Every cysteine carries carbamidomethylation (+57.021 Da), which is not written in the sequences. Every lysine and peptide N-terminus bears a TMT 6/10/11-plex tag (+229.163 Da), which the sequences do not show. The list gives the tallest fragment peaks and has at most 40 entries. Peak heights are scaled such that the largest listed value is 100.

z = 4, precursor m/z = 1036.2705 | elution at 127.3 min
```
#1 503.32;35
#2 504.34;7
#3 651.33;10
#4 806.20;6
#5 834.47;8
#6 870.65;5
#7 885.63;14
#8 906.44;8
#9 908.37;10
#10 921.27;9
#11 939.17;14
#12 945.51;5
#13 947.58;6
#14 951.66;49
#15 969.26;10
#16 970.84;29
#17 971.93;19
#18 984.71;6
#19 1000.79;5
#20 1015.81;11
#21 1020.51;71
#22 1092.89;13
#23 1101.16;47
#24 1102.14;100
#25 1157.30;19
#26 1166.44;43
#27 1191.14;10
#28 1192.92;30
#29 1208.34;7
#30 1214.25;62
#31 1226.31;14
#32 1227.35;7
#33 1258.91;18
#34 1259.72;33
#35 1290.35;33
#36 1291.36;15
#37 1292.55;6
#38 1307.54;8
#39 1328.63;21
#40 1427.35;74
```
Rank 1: TGDPNM(ox)GDSAVPTHWEPYTTENSGYLEITKK (0.90)
Modifications: oxidation on M6 | Formula: C174[13C]12H284N41[15N]3O60S | Calculated monoisotopic mass: 4141.0559 Da | Cleavages seen: 13 of 30 | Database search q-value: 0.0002 | Protein's organism: Homo sapiens | Neutral mass: 4141.053 Da | Order not fixed by the main ion series: T1-D3, P4-A10, P12-T13, P17-Y18, N22-E27, T29-K31
Fragment ions:
```
#1 503.32;35 <b3>
#2 504.34;7 <b3 13C>
#3 651.33;10 <?>
#4 806.20;6 <y10++>
#5 834.47;8 <y3>
#6 870.65;5 <y11++>
#7 885.63;14 <y18+++>
#8 906.44;8 <b15++>
#9 908.37;10 <?>
#10 921.27;9 <y12++>
#11 939.17;14 <?>
#12 945.51;5 <?>
#13 947.58;6 <y4>
#14 951.66;49 <y20+++>
#15 969.26;10 <?>
#16 970.84;29 <b16++>
#17 971.93;19 <?>
#18 984.71;6 <y21+++>
#19 1000.79;5 <?>
#20 1015.81;11 <?>
#21 1020.51;71 <?>
#22 1092.89;13 <?>
#23 1101.16;47 <b18++>
#24 1102.14;100 <?>
#25 1157.30;19 <y16-H2O++ or y16-NH3++>
#26 1166.44;43 <y16++>
#27 1191.14;10 <b10>
#28 1192.92;30 <b20-H2O++>
#29 1208.34;7 <?>
#30 1214.25;62 <y28+++>
#31 1226.31;14 <?>
#32 1227.35;7 <?>
#33 1258.91;18 <y17++>
#34 1259.72;33 <?>
#35 1290.35;33 <b11>
#36 1291.36;15 <b11 13C>
#37 1292.55;6 <?>
#38 1307.54;8 <?>
#39 1328.63;21 <?>
#40 1427.35;74 <?>
```

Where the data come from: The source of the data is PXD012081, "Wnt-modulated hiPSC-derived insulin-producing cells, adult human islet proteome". The biological material was derived from Homo sapiens. The sample: run type: fraction series; material: hiPSC-derived pancreatic endocrine cells and adult pancreatic islets (mixed in TMT pool); extract: basic pH reversed-phase peptide fraction. The peptides result from digestion with trypsin. Note that the data were acquired on Orbitrap Fusion with CID fragmentation. The fragment scans are low resolution (about ±0.5 m/z).